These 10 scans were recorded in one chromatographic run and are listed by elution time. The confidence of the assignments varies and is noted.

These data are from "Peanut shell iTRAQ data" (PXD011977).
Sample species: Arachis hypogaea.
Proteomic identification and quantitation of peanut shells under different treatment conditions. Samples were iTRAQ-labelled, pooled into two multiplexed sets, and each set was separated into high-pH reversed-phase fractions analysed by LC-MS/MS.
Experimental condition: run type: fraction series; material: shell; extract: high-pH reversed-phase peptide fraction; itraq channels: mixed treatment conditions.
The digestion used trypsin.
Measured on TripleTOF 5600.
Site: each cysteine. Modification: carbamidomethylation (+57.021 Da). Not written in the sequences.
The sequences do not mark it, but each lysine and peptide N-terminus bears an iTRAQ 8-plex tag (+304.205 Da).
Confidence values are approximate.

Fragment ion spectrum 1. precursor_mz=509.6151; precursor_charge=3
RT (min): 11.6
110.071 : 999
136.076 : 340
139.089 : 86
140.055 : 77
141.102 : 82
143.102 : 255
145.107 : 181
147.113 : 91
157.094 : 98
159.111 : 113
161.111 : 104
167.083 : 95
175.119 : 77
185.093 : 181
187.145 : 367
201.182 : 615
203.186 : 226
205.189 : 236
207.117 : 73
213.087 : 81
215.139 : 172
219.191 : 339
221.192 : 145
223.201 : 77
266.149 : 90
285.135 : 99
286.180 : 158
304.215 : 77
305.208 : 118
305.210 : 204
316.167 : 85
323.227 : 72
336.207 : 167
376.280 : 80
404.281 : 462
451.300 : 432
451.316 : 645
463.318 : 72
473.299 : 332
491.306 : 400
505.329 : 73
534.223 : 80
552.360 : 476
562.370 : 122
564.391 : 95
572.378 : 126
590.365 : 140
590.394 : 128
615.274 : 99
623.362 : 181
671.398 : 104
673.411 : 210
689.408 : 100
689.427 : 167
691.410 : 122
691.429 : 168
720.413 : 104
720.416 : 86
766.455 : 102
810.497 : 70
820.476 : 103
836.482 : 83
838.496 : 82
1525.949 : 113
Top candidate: no reliable match

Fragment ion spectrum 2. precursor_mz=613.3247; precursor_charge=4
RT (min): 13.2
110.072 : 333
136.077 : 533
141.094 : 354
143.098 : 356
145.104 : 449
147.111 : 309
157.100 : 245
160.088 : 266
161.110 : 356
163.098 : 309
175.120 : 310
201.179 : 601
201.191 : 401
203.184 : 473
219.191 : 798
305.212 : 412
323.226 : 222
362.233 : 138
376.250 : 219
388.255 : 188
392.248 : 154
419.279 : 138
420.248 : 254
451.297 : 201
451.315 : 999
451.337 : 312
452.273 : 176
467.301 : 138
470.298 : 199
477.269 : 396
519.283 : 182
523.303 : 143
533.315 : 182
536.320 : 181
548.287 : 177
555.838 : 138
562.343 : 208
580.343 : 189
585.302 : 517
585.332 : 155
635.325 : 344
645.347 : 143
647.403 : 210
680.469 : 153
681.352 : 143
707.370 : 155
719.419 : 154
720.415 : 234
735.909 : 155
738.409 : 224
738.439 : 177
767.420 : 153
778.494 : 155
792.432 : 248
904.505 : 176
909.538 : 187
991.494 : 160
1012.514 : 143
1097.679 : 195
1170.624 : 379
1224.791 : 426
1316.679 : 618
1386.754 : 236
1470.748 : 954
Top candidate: SKDDDFPGIEGTEK
ID confidence: 75%
Marked peaks: 305.21 cleaved tag; 392.25 b1; 451.32 y1; 470.30 b3^2+; 519.28 y7^2+; 562.34 y2-H2O; 585.30 b5^2+; 707.37 b7^2+; 720.42 y4-H2O; 738.44 y4; 792.43 b9^2+; 991.49 b13-H2O^2+; 1316.68 b6; 1470.75 b8

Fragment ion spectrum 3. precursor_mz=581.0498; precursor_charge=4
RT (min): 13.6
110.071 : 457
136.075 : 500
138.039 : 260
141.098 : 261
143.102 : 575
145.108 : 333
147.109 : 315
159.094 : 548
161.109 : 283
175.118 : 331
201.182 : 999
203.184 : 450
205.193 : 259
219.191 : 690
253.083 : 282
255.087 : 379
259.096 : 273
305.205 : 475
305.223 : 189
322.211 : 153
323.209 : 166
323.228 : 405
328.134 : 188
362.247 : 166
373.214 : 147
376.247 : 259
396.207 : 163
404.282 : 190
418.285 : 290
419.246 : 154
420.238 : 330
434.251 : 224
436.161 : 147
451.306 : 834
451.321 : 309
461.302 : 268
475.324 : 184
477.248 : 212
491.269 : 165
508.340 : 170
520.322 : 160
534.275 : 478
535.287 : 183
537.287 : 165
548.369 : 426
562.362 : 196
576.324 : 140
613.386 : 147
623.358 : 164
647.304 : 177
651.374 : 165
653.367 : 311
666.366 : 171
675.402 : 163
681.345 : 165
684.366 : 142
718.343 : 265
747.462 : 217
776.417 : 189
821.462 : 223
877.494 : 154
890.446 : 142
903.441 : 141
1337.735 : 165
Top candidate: unassigned

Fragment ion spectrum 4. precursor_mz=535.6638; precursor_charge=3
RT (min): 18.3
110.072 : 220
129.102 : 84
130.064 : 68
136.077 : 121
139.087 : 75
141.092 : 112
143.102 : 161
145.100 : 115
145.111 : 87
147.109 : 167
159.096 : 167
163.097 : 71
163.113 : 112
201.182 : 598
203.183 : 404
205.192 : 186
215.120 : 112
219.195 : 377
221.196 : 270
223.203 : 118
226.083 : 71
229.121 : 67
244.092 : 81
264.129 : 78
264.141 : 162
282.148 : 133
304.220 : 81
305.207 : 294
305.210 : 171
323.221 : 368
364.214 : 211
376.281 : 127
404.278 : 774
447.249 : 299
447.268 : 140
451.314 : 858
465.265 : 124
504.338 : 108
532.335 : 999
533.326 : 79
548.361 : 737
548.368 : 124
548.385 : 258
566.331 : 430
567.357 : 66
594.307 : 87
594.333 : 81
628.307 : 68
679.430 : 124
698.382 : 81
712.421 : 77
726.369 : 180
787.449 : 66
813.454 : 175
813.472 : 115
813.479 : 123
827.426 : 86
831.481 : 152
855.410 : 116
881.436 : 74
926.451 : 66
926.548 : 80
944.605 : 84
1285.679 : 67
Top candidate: VQPTTLIPK
ID confidence: 75%
Marked peaks: 305.21 cleaved tag; 376.28 a1; 404.28 b1; 451.31 y1; 504.34 a2; 532.34 b2; 548.37 y2; 712.42 b4-H2O; 813.47 b5-H2O; 831.48 b5; 926.55 b6-H2O

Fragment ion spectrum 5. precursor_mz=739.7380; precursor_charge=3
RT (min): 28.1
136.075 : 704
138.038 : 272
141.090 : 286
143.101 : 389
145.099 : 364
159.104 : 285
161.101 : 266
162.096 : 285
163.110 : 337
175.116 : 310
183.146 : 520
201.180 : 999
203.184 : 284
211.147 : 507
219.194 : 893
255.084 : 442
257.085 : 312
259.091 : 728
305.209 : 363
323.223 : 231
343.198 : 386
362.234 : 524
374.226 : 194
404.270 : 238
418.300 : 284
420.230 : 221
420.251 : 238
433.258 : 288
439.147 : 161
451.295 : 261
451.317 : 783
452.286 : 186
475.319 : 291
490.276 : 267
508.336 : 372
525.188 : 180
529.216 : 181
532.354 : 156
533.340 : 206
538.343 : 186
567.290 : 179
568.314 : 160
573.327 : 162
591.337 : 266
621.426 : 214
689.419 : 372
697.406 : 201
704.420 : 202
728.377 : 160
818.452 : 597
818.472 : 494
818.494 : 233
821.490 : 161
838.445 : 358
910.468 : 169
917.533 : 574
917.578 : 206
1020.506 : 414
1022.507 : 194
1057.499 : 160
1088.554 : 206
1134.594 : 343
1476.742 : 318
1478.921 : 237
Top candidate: QNTVCARLVFEGSK
ID confidence: 30%
Marked peaks: 451.32 y1; 538.34 y2; 1134.59 b7

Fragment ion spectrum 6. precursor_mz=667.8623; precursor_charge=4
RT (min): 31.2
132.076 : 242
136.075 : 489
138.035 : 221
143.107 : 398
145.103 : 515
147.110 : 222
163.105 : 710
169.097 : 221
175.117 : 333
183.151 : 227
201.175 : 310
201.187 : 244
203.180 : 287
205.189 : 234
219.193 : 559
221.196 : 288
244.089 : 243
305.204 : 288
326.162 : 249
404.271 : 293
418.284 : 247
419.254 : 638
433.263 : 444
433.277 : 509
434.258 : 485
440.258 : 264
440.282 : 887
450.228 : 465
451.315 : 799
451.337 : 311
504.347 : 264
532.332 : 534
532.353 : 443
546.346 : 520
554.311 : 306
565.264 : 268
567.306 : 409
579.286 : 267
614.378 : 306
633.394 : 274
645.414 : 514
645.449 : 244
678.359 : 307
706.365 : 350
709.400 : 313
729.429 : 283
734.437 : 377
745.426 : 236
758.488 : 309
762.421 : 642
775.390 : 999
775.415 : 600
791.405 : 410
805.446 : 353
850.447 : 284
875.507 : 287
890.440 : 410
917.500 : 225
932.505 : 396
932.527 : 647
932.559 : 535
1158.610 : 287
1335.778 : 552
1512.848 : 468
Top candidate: no peptide assigned

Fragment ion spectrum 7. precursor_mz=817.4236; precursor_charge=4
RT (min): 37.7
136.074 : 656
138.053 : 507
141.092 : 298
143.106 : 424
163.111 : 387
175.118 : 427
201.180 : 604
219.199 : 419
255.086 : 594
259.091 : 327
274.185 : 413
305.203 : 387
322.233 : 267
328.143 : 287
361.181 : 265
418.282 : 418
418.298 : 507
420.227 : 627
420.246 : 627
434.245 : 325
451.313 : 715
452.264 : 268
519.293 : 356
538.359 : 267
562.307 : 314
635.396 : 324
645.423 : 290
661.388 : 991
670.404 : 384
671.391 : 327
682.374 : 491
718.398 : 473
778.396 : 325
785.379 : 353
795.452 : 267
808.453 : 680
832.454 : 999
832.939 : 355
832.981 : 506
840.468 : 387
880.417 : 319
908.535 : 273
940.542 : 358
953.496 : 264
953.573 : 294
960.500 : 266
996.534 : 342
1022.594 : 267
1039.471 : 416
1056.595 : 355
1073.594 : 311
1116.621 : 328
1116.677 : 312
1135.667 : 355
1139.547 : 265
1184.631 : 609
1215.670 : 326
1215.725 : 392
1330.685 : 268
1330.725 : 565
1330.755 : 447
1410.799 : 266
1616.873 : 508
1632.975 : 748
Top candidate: unidentified

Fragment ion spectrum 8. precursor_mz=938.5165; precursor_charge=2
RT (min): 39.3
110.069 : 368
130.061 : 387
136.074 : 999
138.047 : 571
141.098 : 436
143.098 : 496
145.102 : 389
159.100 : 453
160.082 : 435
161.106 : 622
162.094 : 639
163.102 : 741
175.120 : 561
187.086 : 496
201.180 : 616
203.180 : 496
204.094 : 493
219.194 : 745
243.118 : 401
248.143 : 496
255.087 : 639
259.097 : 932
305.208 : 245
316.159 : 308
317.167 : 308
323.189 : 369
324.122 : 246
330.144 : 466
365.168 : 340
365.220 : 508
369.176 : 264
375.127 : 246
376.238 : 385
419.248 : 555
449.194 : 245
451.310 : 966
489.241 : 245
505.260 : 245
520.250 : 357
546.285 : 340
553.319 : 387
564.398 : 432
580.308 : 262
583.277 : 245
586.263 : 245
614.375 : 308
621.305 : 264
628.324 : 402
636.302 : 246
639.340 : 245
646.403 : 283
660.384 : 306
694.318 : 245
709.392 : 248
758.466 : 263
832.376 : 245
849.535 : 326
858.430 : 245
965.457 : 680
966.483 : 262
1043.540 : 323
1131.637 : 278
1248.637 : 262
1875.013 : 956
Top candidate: no confident match

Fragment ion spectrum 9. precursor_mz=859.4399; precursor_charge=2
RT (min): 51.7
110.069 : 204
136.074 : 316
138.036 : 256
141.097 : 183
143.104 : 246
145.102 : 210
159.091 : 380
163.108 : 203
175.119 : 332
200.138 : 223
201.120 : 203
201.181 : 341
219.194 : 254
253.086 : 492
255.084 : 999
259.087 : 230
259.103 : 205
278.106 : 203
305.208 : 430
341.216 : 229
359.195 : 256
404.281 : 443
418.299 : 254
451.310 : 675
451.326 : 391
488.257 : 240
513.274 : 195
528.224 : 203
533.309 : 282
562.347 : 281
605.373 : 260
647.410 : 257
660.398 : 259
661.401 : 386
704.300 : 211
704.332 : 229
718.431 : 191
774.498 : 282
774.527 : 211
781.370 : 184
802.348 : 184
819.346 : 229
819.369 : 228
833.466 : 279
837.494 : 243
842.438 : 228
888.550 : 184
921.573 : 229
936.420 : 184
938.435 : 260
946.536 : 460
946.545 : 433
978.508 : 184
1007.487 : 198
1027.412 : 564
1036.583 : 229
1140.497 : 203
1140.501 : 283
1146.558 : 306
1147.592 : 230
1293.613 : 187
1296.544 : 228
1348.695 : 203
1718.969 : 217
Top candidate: no confident match

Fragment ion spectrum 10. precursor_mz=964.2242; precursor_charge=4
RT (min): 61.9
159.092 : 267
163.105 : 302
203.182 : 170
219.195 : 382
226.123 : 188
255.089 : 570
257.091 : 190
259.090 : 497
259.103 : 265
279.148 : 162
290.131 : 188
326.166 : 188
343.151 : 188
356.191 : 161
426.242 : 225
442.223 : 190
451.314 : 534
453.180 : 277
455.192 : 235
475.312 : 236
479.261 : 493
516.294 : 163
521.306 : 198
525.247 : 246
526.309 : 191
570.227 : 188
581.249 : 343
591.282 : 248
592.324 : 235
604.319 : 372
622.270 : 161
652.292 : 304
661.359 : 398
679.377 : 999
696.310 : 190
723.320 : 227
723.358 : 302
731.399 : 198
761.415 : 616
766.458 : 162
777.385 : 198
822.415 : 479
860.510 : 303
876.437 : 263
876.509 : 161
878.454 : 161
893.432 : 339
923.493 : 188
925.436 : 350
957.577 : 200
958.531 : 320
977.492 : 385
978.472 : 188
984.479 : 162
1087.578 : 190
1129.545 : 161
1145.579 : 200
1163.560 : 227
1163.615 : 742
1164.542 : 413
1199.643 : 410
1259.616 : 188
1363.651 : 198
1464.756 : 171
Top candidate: not identified